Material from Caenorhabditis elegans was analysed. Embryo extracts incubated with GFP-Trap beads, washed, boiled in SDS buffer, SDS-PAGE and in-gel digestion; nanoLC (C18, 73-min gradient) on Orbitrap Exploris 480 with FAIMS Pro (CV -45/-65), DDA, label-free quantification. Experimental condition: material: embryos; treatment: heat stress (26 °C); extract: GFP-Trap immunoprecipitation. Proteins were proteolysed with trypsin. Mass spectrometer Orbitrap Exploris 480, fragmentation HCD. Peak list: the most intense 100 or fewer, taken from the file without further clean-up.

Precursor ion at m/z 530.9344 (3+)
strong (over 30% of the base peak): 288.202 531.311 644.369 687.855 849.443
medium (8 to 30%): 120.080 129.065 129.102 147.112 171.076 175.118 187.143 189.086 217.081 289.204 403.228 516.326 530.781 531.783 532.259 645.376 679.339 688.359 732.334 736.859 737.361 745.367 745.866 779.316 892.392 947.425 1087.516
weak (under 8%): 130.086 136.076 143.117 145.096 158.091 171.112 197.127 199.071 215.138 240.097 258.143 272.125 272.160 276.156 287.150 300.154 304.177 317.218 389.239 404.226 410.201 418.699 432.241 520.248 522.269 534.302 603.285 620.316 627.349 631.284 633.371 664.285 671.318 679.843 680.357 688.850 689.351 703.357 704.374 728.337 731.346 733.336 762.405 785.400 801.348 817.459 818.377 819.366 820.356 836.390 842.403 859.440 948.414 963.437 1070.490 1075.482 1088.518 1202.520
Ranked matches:
* TDFRPDSQQIDIR, probability 99%
From protein: Exocyst complex component 5 (sec-10, Q18406); Position in protein: 512-524; Species: Caenorhabditis elegans; Residues whose order the peaks leave open: F3-R4, P5-D6
Peaks accounted for: imm. F 120.080, y1-NH3 158.091, y1 175.118, a2 189.086, b2-H2O 199.071, b2 217.081, y2 288.202, y2 M+1 289.204, b5-H2O(2+) 300.154, FR internal 304.177, y3 403.228, b4 520.248, y5-NH3 627.349, y5 644.369, y5 M+1 645.376, y11-NH3(2+) 679.339, y11-NH3(2+) M+1 679.843, y11(2+) 687.855, y11(2+) M+1 688.359, b6 732.334, b6 M+1 733.336, y12-NH3(2+) 736.859, y12-NH3(2+) M+1 737.361, y12(2+) 745.367, y12(2+) M+1 745.866, b7-H2O 801.348, b7 819.366, b8 947.425, b9 1075.482